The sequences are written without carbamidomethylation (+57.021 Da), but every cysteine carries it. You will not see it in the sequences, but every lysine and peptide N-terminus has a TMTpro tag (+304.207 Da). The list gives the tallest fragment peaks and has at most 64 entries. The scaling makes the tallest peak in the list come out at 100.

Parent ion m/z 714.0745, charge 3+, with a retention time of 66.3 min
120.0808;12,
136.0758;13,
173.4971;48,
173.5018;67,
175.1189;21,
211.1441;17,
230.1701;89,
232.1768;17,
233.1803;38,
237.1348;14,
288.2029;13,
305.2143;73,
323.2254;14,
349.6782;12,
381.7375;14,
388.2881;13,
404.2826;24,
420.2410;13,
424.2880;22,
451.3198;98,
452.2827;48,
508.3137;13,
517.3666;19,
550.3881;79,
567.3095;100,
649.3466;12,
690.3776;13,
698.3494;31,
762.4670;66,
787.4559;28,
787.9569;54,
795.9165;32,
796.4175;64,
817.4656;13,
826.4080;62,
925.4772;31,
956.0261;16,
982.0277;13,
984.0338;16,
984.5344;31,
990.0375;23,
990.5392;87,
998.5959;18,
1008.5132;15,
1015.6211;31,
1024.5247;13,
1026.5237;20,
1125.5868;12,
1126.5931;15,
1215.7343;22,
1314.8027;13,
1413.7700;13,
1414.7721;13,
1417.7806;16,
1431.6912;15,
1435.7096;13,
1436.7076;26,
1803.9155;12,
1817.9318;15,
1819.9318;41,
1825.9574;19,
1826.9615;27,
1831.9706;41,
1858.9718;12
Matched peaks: 451.32 is y1 +K; 550.39 is y2 +V; 762.47 is y4 +PD; 381.74 is y4++; 1015.62 is y6 +PR; 508.31 is y6++; 1215.73 is y8 +TV; 1314.80 is y9 +V; 787.46 is y11++ +MQ; 452.28 is b1 +F; 567.31 is b2 +D; 698.35 is b3 +M; 826.41 is b4 +Q; 925.48 is b5 +V; 1026.52 is b6 +T; 1125.59 is b7 +V; 795.92 is b11++; 998.60 is y6-NH3; 1008.51 is b6-H2O; 424.29 is a1; 120.08 is immonium F; 305.21 is tag ion; 1126.59 is b7 isotope
Likeliest peptide: FDMQVTVPRPDVK, almost certain, 99%
Formula: C84[13C]14H160N20[15N]4O26S; Calculated monoisotopic mass: 2139.2007 Da; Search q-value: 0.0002; Order not fixed by the main ion series: P8-R9, P10-D11

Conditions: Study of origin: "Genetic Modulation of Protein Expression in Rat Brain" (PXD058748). The sample was sourced from Rattus norvegicus. Sample conditions: material: whole brain. Digestion: trypsin. Acquired on Orbitrap Fusion with HCD.